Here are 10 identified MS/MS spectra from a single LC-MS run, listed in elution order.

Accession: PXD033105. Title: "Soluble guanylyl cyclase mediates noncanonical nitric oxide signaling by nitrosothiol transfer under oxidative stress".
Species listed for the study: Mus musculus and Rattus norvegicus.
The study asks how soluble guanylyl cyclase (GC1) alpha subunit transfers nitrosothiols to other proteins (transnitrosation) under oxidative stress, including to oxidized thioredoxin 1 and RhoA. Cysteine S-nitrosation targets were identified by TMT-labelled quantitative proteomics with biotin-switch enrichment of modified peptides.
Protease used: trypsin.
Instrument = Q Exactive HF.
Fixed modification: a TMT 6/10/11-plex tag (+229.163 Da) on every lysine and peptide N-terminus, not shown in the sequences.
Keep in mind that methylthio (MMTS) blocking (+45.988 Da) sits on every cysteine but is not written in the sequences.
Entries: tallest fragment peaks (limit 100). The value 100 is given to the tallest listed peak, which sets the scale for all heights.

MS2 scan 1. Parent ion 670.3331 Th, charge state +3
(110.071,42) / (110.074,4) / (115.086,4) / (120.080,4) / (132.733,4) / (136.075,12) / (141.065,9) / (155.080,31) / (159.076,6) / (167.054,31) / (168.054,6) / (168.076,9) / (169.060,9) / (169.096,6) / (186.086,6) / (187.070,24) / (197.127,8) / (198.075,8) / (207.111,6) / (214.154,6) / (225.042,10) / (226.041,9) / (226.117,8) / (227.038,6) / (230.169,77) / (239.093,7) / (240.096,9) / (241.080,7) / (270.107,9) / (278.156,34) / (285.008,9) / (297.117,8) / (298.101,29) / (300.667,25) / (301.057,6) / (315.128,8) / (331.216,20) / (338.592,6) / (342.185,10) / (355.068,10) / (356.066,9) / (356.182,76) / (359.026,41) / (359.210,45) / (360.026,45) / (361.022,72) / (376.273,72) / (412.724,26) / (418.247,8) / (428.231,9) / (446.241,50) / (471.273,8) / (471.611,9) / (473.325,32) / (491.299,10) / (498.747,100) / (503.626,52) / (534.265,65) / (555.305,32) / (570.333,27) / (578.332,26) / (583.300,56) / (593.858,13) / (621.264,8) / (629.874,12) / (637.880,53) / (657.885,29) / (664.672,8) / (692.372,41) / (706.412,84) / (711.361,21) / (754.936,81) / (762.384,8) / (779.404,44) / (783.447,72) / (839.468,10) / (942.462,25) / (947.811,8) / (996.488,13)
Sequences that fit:
1. ESHQIGDAYSNSDK	near certain, 99%
Peak identities: 376.273 (y1), 491.299 (y2), 578.332 (y3), 692.372 (y4), 779.404 (y5), 942.462 (y6), 359.210 (b1), 446.241 (b2), 583.300 (b3), 711.361 (b4), 356.182 (b4++), 412.724 (b5++), 996.488 (b7), 498.747 (b7++), 534.265 (b8++), 762.384 (y5-NH3), 428.231 (b2-H2O), 331.216 (a1), 418.247 (a2), 555.305 (a3), 159.076 (internal DA-CO), 187.070 (internal DA), 110.071 (imm H), 136.075 (imm Y), 230.169 (cleaved tag)

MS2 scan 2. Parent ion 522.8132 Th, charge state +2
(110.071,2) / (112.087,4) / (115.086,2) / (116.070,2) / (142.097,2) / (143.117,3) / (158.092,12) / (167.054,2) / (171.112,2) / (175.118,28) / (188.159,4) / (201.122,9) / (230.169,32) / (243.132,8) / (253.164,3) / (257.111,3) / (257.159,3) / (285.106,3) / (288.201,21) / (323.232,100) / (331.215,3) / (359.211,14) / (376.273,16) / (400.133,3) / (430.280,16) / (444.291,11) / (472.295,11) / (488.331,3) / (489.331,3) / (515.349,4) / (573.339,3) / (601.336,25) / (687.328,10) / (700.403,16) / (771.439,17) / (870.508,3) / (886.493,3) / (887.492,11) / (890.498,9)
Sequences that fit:
1. ELEVAVR	near certain, 98%
Peak identities: 175.118 (y1), 444.291 (y4), 359.211 (b1), 472.295 (b2), 601.336 (b3), 700.403 (b4), 771.439 (b5), 870.508 (b6), 158.092 (y1-NH3), 257.159 (y2-NH3), 331.215 (a1), 112.087 (imm R-NH3), 230.169 (cleaved tag)

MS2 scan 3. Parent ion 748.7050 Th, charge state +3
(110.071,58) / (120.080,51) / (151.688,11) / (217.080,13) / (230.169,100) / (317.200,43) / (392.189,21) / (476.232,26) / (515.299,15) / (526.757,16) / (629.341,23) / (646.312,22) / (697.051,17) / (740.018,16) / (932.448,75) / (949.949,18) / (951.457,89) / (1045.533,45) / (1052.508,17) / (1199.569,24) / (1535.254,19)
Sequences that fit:
1. SPTNSSEIFTPAHEENVR	near certain, 99%
Peak identities: 646.312 (y5), 392.189 (y6++), 951.457 (y8), 476.232 (y8++), 1052.508 (y9), 526.757 (y9++), 1199.569 (y10), 317.200 (b1), 515.299 (b3), 629.341 (b4), 932.448 (b7), 1045.533 (b8), 217.080 (internal SE), 110.071 (imm H), 120.080 (imm F), 230.169 (cleaved tag)

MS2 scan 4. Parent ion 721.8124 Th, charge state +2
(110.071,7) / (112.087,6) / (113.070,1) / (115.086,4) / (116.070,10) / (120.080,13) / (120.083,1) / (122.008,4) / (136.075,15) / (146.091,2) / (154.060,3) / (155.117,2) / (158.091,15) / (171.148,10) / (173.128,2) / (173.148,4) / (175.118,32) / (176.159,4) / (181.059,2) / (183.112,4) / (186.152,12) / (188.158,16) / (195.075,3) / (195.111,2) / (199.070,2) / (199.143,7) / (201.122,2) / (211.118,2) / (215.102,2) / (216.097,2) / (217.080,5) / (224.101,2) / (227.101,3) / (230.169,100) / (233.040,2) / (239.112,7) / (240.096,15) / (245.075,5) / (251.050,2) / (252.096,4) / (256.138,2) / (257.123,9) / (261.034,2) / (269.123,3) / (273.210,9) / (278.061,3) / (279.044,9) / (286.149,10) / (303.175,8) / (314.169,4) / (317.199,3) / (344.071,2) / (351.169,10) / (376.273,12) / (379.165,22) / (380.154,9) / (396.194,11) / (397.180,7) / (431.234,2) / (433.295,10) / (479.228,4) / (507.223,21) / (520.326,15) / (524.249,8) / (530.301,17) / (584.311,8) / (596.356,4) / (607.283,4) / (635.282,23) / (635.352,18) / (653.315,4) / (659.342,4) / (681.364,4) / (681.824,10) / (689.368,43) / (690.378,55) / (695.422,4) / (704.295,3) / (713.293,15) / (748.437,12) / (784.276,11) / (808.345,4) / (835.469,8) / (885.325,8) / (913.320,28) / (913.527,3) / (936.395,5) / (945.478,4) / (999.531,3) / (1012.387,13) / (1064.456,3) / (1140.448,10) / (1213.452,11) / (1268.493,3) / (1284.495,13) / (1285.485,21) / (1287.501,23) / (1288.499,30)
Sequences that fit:
1. CQQCEVQQR	near certain, 99%
Peak identities: 175.118 (y1), 303.175 (y2), 431.234 (y3), 530.301 (y4), 659.342 (y5), 808.345 (y6), 936.395 (y7), 1064.456 (y8), 379.165 (b1), 507.223 (b2), 635.282 (b3), 784.276 (b4), 913.320 (b5), 1012.387 (b6), 1140.448 (b7), 1268.493 (b8), 158.091 (y1-NH3), 286.149 (y2-NH3), 351.169 (a1), 479.228 (a2), 607.283 (a3), 885.325 (a5), 713.293 (precursor-NH3++), 112.087 (imm R-NH3), 230.169 (cleaved tag)

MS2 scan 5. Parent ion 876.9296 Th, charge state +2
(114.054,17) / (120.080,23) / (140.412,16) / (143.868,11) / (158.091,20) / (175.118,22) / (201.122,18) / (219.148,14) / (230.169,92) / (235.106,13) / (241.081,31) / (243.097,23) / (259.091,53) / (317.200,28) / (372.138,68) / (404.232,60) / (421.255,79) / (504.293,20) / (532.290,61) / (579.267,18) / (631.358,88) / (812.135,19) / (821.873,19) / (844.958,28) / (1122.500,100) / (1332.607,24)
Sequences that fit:
1. SSQVPSGSEEDFVR	very likely, 90%
Peak identities: 175.118 (y1), 421.255 (y3), 1122.500 (y10), 317.200 (b1), 404.232 (b2), 532.290 (b3), 631.358 (b4), 1332.607 (b11), 158.091 (y1-NH3), 504.293 (a3), 241.081 (internal EE-H2O), 259.091 (internal EE), 120.080 (imm F), 230.169 (cleaved tag)

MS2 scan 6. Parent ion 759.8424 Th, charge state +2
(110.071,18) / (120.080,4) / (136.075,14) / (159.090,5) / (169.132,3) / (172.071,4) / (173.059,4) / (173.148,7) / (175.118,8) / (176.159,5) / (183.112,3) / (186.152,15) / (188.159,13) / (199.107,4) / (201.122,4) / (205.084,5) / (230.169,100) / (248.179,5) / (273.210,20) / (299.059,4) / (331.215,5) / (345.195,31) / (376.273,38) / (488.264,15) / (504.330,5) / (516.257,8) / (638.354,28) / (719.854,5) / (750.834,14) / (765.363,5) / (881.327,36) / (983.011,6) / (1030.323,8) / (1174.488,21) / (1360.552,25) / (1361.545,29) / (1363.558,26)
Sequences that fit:
1. DGNCTDCIK	near certain, 98%
Peak identities: 376.273 (y1), 638.354 (y3), 1174.488 (y8), 345.195 (b1), 516.257 (b3), 881.327 (b6), 1030.323 (b7), 488.264 (a3), 750.834 (precursor-H2O++), 230.169 (cleaved tag)

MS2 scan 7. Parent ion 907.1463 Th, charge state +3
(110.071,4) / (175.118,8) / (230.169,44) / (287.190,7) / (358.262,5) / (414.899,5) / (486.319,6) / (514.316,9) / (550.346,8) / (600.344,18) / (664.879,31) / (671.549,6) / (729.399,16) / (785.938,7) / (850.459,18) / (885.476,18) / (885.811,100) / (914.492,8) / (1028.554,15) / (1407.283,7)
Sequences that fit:
1. GVGAVKENDEIEAGIDGVVSM[Oxidation]R	very likely, 90%
Peak identities: 175.118 (y1), 287.190 (b1), 514.316 (b4), 550.346 (b7++), 664.879 (b9++), 729.399 (b10++), 785.938 (b11++), 850.459 (b12++), 914.492 (b14++), 1028.554 (b16++), 600.344 (y6-CH4SO), 885.476 (y9-CH4SO), 358.262 (a2), 486.319 (a4), 885.811 (precursor-CH4SO+++), 230.169 (cleaved tag)

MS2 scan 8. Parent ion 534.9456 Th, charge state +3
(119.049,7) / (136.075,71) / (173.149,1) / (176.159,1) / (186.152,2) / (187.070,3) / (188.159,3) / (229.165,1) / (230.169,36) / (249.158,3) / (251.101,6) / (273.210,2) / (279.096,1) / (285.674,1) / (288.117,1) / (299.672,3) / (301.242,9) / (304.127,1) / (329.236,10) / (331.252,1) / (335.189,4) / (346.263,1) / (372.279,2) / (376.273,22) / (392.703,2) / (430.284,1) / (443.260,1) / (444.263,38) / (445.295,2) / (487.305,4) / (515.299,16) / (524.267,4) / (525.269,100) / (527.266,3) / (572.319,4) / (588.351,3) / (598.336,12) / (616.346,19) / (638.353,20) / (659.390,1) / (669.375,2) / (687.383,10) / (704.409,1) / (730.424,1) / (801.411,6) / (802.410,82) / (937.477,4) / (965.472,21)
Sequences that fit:
1. VDATADYICK	near certain, 99%
Peak identities: 376.273 (y1), 525.269 (y2), 638.353 (y3), 801.411 (y4), 329.236 (b1), 444.263 (b2), 515.299 (b3), 616.346 (b4), 687.383 (b5), 802.410 (b6), 965.472 (b7), 598.336 (b4-H2O), 669.375 (b5-H2O), 301.242 (a1), 487.305 (a3), 588.351 (a4), 659.390 (a5), 937.477 (a7), 187.070 (internal DA), 251.101 (internal DY-CO), 279.096 (internal DY), 288.117 (internal DAT), 136.075 (imm Y), 230.169 (cleaved tag)

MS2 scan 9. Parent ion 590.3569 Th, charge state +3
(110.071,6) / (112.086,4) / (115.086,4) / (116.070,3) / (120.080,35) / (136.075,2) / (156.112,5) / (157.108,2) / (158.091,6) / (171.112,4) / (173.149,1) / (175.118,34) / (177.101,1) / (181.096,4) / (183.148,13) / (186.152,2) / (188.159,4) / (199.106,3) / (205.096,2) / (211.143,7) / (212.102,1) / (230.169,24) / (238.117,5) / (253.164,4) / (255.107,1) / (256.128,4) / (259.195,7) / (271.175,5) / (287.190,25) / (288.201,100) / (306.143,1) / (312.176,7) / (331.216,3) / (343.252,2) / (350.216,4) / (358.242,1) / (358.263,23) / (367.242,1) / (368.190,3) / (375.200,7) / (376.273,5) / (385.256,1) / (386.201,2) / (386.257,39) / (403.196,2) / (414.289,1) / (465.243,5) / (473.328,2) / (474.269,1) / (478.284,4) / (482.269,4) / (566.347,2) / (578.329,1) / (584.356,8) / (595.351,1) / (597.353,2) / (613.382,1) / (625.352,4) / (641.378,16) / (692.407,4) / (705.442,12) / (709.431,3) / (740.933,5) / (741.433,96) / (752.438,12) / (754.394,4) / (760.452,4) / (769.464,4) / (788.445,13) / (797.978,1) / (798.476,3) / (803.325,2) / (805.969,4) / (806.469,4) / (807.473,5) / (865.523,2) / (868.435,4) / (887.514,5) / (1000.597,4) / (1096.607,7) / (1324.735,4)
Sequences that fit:
1. GVPTGFVLPIRDIR	near certain, 99%
Peak identities: 175.118 (y1), 288.201 (y2), 769.464 (y6), 692.407 (y12++), 287.190 (b1), 386.257 (b2), 584.356 (b4), 641.378 (b5), 788.445 (b6), 887.514 (b7), 1000.597 (b8), 741.433 (b12++), 797.978 (b13++), 157.108 (y1-H2O), 158.091 (y1-NH3), 271.175 (y2-NH3), 386.201 (y3-NH3), 752.438 (y6-NH3), 865.523 (y7-NH3), 566.347 (b4-H2O), 259.195 (a1), 358.263 (a2), 613.382 (a5), 760.452 (a6), 171.112 (internal PT-CO), 177.101 (internal GF-CO), 181.096 (internal PT-H2O), 183.148 (internal LP-CO), 199.106 (internal PT), 205.096 (internal GF), 211.143 (internal LP), 238.117 (internal PTG-H2O), 256.128 (internal PTG), 306.143 (internal TGF), 367.242 (internal PIR), 403.196 (internal PTGF), 482.269 (internal PIRD), 595.351 (internal PIRDI), 112.086 (imm R-NH3), 120.080 (imm F), 230.169 (cleaved tag)

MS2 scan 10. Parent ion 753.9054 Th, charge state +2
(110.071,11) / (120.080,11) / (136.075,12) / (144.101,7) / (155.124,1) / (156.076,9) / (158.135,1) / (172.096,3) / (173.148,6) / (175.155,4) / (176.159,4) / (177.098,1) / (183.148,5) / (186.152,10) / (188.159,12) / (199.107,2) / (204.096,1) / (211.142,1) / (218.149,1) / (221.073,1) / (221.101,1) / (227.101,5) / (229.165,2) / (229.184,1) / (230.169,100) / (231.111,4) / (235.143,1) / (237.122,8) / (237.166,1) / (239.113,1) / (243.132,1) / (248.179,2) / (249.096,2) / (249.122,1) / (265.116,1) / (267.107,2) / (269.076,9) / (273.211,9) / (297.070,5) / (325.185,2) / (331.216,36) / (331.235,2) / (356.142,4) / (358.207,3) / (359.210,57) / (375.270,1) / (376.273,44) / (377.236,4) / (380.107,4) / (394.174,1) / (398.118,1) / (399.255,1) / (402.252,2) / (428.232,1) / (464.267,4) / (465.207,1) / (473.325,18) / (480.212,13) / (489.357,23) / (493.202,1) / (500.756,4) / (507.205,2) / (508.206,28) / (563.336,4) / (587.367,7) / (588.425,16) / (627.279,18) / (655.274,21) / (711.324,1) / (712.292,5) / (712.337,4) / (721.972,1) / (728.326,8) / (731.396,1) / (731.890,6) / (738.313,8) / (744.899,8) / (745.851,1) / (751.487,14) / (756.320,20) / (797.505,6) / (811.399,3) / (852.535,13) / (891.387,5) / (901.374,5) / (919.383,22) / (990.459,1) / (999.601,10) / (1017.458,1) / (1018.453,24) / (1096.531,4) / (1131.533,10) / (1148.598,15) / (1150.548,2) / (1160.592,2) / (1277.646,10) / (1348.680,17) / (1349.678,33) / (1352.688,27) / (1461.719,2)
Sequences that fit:
1. ECFTYVLK	near certain, 99%
Peak identities: 376.273 (y1), 489.357 (y2), 588.425 (y3), 751.487 (y4), 852.535 (y5), 999.601 (y6), 1148.598 (y7), 359.210 (b1), 508.206 (b2), 655.274 (b3), 756.320 (b4), 919.383 (b5), 1018.453 (b6), 1131.533 (b7), 738.313 (b4-H2O), 901.374 (b5-H2O), 331.216 (a1), 480.212 (a2), 627.279 (a3), 728.326 (a4), 891.387 (a5), 990.459 (a6), 744.899 (precursor-H2O++), 231.111 (internal FT-H2O), 237.122 (internal TY-CO), 249.122 (internal FT), 265.116 (internal TY), 269.076 (internal CF-CO), 297.070 (internal CF), 380.107 (internal CFT-H2O), 398.118 (internal CFT), 120.080 (imm F), 136.075 (imm Y), 230.169 (cleaved tag)